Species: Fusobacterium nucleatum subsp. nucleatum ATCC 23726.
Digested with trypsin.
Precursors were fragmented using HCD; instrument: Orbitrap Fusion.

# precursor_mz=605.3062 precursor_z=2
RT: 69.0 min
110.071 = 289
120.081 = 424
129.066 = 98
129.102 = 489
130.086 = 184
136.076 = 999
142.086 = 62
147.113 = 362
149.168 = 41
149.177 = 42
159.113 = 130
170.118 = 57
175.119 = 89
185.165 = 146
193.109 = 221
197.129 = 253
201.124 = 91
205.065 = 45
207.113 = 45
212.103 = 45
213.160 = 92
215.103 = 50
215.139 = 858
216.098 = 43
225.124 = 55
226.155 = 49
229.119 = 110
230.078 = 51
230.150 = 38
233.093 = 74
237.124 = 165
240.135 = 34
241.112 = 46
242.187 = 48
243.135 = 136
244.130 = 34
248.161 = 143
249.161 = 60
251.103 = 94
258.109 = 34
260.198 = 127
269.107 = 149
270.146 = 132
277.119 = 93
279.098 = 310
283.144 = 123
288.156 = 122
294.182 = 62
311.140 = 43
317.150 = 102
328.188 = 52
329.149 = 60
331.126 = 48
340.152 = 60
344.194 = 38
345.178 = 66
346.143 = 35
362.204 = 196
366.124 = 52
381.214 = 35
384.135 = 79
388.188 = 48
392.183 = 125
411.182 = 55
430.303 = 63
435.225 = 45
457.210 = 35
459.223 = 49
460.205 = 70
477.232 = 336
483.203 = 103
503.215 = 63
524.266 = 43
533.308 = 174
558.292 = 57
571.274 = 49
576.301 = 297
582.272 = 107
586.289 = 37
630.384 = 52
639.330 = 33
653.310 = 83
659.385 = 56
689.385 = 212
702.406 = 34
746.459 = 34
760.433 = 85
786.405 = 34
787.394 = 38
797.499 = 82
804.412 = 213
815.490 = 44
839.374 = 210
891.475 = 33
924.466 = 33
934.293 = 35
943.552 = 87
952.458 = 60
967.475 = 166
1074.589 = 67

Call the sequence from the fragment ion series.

The precursor has m/z 605.3062 and charge 2+, which gives a neutral mass of 1208.598 Da.

y series from the C-terminal end, starting value H2O + H+ (19.018):
y1 147.113: +128.095 = K
y2 248.161: +101.048 = T
y3 362.204: +114.043 = N
y4 477.232: +115.028 = D
y5 576.301: +99.069 = V
y6 689.385: +113.084 = L/I
y7 804.412: +115.027 = D
y8 967.475: +163.063 = Y
From the last y ion to the intact peptide (MH+): 242.13 = a gap, perhaps E + L/I, or K + N

That gives <242.13>YDLVDNTK; these steps do not settle the rest. I and L are not distinguished.

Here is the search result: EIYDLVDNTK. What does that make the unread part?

Gap 242.13 -> EI (242.127)
The peptide's calculated mass is 1208.592 Da.

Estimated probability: 99%
Matched peaks:
m/z 136.08: imm. Y
m/z 215.14: a_2
m/z 129.10: y_1-H2O
m/z 147.11: y_1
m/z 477.23: y_4
m/z 576.30: y_5
m/z 804.41: y_7
m/z 689.39: y_6
m/z 362.20: y_3
m/z 130.09: y_1-NH3
m/z 967.48: y_8
m/z 248.16: y_2
m/z 243.14: b_2
m/z 392.18: internal IYD
m/z 460.21: y_4-NH3
m/z 345.18: y_3-NH3
m/z 503.22: b_4-H2O
m/z 329.15: internal VDN
m/z 558.29: y_5-H2O
m/z 225.12: b_2-H2O
m/z 328.19: internal DLV
m/z 459.22: y_4-H2O
m/z 331.13: internal DNT
m/z 388.19: b_3-H2O
m/z 230.15: y_2-H2O
m/z 344.19: y_3-H2O
m/z 786.41: y_7-H2O